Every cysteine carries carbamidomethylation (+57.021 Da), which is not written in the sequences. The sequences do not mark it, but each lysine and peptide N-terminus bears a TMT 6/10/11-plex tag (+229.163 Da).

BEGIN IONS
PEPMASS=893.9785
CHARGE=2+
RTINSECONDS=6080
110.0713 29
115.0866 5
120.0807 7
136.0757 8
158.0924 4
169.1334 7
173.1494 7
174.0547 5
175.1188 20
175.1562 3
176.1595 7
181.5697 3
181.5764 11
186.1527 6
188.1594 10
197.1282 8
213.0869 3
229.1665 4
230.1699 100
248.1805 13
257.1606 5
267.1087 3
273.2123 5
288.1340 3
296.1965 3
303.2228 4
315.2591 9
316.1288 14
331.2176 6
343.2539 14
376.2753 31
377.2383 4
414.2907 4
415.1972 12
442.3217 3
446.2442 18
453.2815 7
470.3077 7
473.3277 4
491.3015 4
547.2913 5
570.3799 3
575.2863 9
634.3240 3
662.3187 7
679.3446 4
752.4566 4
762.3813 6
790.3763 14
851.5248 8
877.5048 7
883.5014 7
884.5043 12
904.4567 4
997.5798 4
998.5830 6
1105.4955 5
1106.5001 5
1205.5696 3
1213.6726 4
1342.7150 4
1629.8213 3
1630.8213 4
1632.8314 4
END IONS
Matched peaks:
mz,ion
175.1188,y(1)
470.3077,y(4)
997.5798,y(8)
331.2176,b(1)
446.2442,b(2)
575.2863,b(3)
662.3187,b(4)
790.3763,b(5)
1105.4955,b(7)
158.0924,y(1)-NH3
257.1606,y(2)-NH3
453.2815,y(4)-NH3
883.5014,y(7)-NH3
303.2228,a(1)
547.2913,a(3)
634.3240,a(4)
762.3813,a(5)
296.1965,internal-PVV
415.1972,internal-PW[+31.9898]V
230.1699,tag ion
1106.5001,b(7) isotope
Assignment: TDESQPW[+31.9898]VLPVVR
Estimated probability: 90%
Other candidates: none
Mods: dioxidation on W7
Precursor mass error: -2.2 ppm
Explained intensity: 45%
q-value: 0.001
Protein match: Aspartate aminotransferase, cytoplasmic (Got1, P05201)
Residues the ladder does not order: P6-W7, V8-L9, P10-V12

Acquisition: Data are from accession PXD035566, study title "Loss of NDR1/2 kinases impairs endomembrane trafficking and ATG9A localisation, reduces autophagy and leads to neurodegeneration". Sample source (organism): Mus musculus. Conditions of this sample: strain: C57BL/6J background; material: hippocampus; time: postnatal day 20; extract: total proteome (phospho-enrichment flow-through), high-pH reversed-phase fraction; tmt mix: 5 control and 5 Ndr1/2 double knockout hippocampi; fraction: high-pH fraction 4. For digestion, trypsin was used. Which instrument and fragmentation? Orbitrap Eclipse and HCD.